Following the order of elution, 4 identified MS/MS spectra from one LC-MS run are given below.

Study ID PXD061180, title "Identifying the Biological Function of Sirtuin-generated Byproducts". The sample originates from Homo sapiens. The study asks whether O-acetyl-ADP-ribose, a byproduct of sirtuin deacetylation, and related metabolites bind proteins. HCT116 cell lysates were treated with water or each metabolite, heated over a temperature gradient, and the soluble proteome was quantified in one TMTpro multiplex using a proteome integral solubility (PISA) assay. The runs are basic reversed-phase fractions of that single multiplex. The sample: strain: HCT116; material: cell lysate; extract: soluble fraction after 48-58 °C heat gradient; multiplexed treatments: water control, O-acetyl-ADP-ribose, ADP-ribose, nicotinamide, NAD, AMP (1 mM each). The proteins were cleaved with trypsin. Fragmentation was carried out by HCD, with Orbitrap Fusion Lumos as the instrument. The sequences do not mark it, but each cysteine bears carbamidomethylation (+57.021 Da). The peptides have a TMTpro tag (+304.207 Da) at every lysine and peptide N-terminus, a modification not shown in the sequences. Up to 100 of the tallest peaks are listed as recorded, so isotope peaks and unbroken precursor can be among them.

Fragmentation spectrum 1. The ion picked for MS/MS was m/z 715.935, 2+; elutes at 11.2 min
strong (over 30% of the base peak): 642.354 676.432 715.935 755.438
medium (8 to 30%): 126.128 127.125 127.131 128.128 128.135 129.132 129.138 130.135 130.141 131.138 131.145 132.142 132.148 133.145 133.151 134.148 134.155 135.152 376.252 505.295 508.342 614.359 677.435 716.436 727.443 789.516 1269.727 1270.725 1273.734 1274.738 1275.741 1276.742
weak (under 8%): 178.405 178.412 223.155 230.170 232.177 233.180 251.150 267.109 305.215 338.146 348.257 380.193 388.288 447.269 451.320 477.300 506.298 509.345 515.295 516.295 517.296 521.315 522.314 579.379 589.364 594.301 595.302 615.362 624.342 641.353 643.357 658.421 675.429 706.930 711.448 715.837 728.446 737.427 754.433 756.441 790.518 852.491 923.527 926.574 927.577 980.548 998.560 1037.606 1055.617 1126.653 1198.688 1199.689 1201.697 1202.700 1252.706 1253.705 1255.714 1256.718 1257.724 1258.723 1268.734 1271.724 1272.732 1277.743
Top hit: AEHIPAGK [secure]
Molecular formula: C52[13C]14H109N13[15N]4O17
Backbone bonds with an ion: 7 of 7
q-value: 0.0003
From protein: PDZ and LIM domain protein 5 (PDLIM5, Q96HC4)
Location: 408-415
Residues the ladder does not order: none
Ions assigned: 126.128 -> reporter ion, 127.125 -> reporter ion, 127.131 -> reporter ion, 128.128 -> reporter ion, 128.135 -> reporter ion, 129.132 -> reporter ion, 129.138 -> reporter ion, 130.135 -> reporter ion, 130.141 -> reporter ion, 131.138 -> reporter ion, 131.145 -> reporter ion, 132.142 -> reporter ion, 132.148 -> reporter ion, 133.145 -> reporter ion, 133.151 -> reporter ion, 134.148 -> reporter ion, 134.155 -> reporter ion, 135.152 -> reporter ion, 223.155 -> HI-CO internal, 251.150 -> HI internal, 267.109 -> EH internal, 305.215 -> cleaved tag, 348.257 -> a1, 376.252 -> b1, 380.193 -> EHI internal, 451.320 -> y1, 477.300 -> a2, 505.295 -> b2, 506.298 -> b2 13C, 508.342 -> y2, 509.345 -> y2 13C, 579.379 -> y3, 614.359 -> a3, 615.362 -> a3 13C, 624.342 -> b3-H2O, 642.354 -> b3, 643.357 -> b3 13C, 658.421 -> y4-H2O, 676.432 -> y4, 677.435 -> y4 13C, 706.930 -> precursor-H2O++, 715.935 -> precursor++, 716.436 -> precursor++ 13C, 727.443 -> a4, 728.446 -> a4 13C, 737.427 -> b4-H2O, 755.438 -> b4, 756.441 -> b4 13C, 789.516 -> y5, 790.518 -> y5 13C, 852.491 -> b5, 923.527 -> b6, 926.574 -> y6, 927.577 -> y6 13C, 980.548 -> b7, 1037.606 -> y7-H2O, 1055.617 -> y7

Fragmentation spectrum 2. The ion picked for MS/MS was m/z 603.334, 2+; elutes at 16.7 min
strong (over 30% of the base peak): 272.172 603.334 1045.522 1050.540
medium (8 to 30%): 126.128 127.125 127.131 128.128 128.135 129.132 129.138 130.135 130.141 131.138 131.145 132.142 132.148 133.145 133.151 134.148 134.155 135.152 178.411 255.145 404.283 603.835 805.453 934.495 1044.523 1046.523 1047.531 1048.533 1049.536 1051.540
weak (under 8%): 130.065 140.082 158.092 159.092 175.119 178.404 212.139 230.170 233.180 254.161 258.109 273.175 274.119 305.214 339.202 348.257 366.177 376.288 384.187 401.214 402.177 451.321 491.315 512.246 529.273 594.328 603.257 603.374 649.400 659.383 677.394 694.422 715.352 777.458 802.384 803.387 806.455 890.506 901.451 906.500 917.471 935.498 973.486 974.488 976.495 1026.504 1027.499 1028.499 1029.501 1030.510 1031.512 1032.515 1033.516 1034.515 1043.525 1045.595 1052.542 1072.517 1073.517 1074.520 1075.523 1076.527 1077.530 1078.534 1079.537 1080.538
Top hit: VSWQEPR [secure]
Molecular formula: C48[13C]7H85N13[15N]2O15
Backbone bonds with an ion: 6 of 6
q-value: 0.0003
From protein: Integrin beta-4 (ITGB4, P16144)
Location: 1546-1552
Residues the ladder does not order: none
Ions assigned: 126.128 -> reporter ion, 127.125 -> reporter ion, 127.131 -> reporter ion, 128.128 -> reporter ion, 128.135 -> reporter ion, 129.132 -> reporter ion, 129.138 -> reporter ion, 130.135 -> reporter ion, 130.141 -> reporter ion, 131.138 -> reporter ion, 131.145 -> reporter ion, 132.142 -> reporter ion, 132.148 -> reporter ion, 133.145 -> reporter ion, 133.151 -> reporter ion, 134.148 -> reporter ion, 134.155 -> reporter ion, 135.152 -> reporter ion, 158.092 -> y1-NH3, 159.092 -> imm. W, 175.119 -> y1, 254.161 -> y2-H2O, 255.145 -> y2-NH3, 272.172 -> y2, 273.175 -> y2 13C, 305.214 -> cleaved tag, 376.288 -> a1, 384.187 -> y3-NH3, 401.214 -> y3, 402.177 -> SWQ internal, 404.283 -> b1, 491.315 -> b2, 512.246 -> y4-NH3, 529.273 -> y4, 594.328 -> precursor-H2O++, 603.334 -> precursor++, 603.835 -> precursor++ 13C, 649.400 -> a3, 659.383 -> b3-H2O, 677.394 -> b3, 715.352 -> y5, 777.458 -> a4, 802.384 -> y6, 803.387 -> y6 13C, 805.453 -> b4, 806.455 -> b4 13C, 906.500 -> a5, 917.471 -> b5-NH3, 934.495 -> b5, 935.498 -> b5 13C

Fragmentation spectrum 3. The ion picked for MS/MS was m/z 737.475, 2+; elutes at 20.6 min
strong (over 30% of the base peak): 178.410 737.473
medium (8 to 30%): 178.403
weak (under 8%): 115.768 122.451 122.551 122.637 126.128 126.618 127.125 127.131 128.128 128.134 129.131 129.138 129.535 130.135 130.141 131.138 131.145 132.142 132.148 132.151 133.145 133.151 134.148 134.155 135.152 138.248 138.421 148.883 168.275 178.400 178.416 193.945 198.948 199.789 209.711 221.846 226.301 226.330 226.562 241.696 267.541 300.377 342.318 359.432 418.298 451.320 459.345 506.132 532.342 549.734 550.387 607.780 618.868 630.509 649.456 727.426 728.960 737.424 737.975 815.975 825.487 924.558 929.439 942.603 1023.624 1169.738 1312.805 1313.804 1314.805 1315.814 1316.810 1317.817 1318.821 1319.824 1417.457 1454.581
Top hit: LNGHVVVK [probable]
Molecular formula: C55[13C]14H118N14[15N]4O16
Backbone bonds with an ion: 5 of 7
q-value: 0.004
From protein: Malectin (MLEC, Q14165)
Location: 144-151
Residues the ladder does not order: G3-V5
Ions assigned: 126.128 -> reporter ion, 127.125 -> reporter ion, 127.131 -> reporter ion, 128.128 -> reporter ion, 128.134 -> reporter ion, 129.131 -> reporter ion, 129.138 -> reporter ion, 130.135 -> reporter ion, 130.141 -> reporter ion, 131.138 -> reporter ion, 131.145 -> reporter ion, 132.142 -> reporter ion, 132.148 -> reporter ion, 132.151 -> reporter ion, 133.145 -> reporter ion, 133.151 -> reporter ion, 134.148 -> reporter ion, 134.155 -> reporter ion, 135.152 -> reporter ion, 418.298 -> b1, 451.320 -> y1, 532.342 -> b2, 550.387 -> y2, 649.456 -> y3, 728.960 -> precursor-NH3++, 737.473 -> precursor++, 737.975 -> precursor++ 13C, 825.487 -> b5, 924.558 -> b6, 942.603 -> y6, 1023.624 -> b7

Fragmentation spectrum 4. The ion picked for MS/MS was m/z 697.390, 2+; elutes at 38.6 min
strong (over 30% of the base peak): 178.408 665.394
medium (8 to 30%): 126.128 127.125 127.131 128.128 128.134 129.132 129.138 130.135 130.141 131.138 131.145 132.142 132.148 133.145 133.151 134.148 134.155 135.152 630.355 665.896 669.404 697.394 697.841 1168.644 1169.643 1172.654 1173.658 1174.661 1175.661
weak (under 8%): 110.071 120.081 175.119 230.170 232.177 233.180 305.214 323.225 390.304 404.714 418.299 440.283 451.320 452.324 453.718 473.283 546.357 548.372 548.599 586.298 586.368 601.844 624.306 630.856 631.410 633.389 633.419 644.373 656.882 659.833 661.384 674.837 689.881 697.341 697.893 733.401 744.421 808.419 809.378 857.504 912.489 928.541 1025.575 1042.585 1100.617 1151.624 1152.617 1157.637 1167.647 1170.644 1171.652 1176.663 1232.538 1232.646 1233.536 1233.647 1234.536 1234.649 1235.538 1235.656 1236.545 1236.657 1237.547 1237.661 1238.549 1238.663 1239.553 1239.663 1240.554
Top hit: LQDM(ox)LANLR [probable]
Molecular formula: C53[13C]7H105N15[15N]2O18S
Backbone bonds with an ion: 6 of 8
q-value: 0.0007
From protein: Striatin (STRN, O43815)
Location: 354-362
Residues the ladder does not order: A6-L8
Ions assigned: 126.128 -> reporter ion, 127.125 -> reporter ion, 127.131 -> reporter ion, 128.128 -> reporter ion, 128.134 -> reporter ion, 129.132 -> reporter ion, 129.138 -> reporter ion, 130.135 -> reporter ion, 130.141 -> reporter ion, 131.138 -> reporter ion, 131.145 -> reporter ion, 132.142 -> reporter ion, 132.148 -> reporter ion, 133.145 -> reporter ion, 133.151 -> reporter ion, 134.148 -> reporter ion, 134.155 -> reporter ion, 135.152 -> reporter ion, 175.119 -> y1, 305.214 -> cleaved tag, 390.304 -> a1, 418.299 -> b1, 473.283 -> y4, 546.357 -> b2, 586.368 -> y5, 633.389 -> a3, 661.384 -> b3, 665.394 -> precursor-CH4SO++, 665.896 -> precursor-CH4SO++ 13C, 669.404 -> y6-CH4SO, 697.394 -> precursor++, 697.893 -> precursor++ 13C, 733.401 -> y6, 744.421 -> b4-CH4SO, 808.419 -> b4, 857.504 -> b5-CH4SO, 912.489 -> y8-CH4SO, 928.541 -> b6-CH4SO, 1042.585 -> b7-CH4SO